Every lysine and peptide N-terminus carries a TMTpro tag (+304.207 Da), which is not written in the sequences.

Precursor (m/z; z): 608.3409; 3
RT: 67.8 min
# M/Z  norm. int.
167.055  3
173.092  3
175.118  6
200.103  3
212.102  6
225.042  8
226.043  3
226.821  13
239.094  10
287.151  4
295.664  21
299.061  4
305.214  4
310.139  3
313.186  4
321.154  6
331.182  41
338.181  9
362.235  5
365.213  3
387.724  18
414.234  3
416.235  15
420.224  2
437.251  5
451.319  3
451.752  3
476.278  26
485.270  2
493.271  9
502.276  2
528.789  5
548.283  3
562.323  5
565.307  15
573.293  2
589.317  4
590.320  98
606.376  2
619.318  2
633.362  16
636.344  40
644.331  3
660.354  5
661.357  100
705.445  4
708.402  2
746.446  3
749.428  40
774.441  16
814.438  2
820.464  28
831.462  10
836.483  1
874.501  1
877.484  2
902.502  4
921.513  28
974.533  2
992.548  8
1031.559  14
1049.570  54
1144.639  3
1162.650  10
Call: GNNALGATALAQVYR (0.99)
Mods: only the fixed ones; Elemental formula: C73[13C]7H132N22[15N]2O24; Monoisotopic mass: 1822.0022 Da; Precursor error: -0.7 ppm; Intensity explained: 74%; Bond coverage: 14 of 14
Fragment assignments: b4 = 661.357 | b3 = 590.320 | y10 = 1049.570 | y5 = 636.344 | y6 = 749.428 | y8 = 921.513 | y7 = 820.464 | b2 = 476.278 | b5 = 774.441 | a4 = 633.362 | y4 = 565.307 | y10-H2O = 1031.559 | b6 = 831.462 | y11 = 1162.650 | y2 = 338.181 | y9 = 992.548 | y1 = 175.118 | y2-NH3 = 321.154 | y3 = 437.251 | b1 = 362.235 | a3 = 562.323 | whole tag = 305.214 | LAQ internal = 313.186 | b7 = 902.502 | AQ internal = 200.103 | a5 = 746.446 | AT internal = 173.092 | y4-NH3 = 548.283 | y11-H2O = 1144.639 | b4-NH3 = 644.331 | y9-H2O = 974.533 | b3-NH3 = 573.293 | y5-NH3 = 619.318 | b6-NH3 = 814.438 | y3-NH3 = 420.224 | a7 = 874.501

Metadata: Enzymatic digestion was performed using trypsin. The data come from Orbitrap Fusion Lumos.